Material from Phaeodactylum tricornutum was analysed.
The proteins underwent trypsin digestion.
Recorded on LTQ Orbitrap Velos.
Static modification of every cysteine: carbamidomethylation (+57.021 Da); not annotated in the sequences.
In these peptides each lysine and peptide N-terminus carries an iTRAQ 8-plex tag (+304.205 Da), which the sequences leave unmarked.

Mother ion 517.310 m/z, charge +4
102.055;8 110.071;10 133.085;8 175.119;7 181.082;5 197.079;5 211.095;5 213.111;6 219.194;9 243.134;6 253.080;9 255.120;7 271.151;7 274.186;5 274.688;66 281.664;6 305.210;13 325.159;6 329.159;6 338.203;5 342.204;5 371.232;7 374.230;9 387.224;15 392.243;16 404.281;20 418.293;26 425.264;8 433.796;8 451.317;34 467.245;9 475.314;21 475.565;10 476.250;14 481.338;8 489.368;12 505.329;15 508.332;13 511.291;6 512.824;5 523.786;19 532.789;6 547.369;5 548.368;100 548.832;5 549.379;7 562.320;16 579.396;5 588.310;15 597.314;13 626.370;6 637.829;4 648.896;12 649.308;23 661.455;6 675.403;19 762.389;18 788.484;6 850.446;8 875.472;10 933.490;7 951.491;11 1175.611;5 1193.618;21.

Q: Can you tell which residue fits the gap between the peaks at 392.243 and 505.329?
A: Here the gap is 113.086, a match for leucine or isoleucine (L/I) with its residue mass of 113.084.

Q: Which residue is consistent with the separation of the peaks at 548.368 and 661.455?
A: A residue mass of 113.084, that of leucine or isoleucine (L/I), matches the observed gap of 113.087.

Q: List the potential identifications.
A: SITEDTLEVLLPK, near certain, 99%

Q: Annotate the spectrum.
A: 102.055 (imm E), 274.688 (y2++), 305.210 (tag ion), 342.204 (internal LEV), 392.243 (b1), 451.317 (y1), 505.329 (b2), 548.368 (y2), 661.455 (y3), 850.446 (b5), 933.490 (b6-H2O), 951.491 (b6), 1175.611 (b8-H2O), 1193.618 (b8)

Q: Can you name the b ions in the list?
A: b1, b2, b5, b6 and b8.

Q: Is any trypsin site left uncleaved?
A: There are none.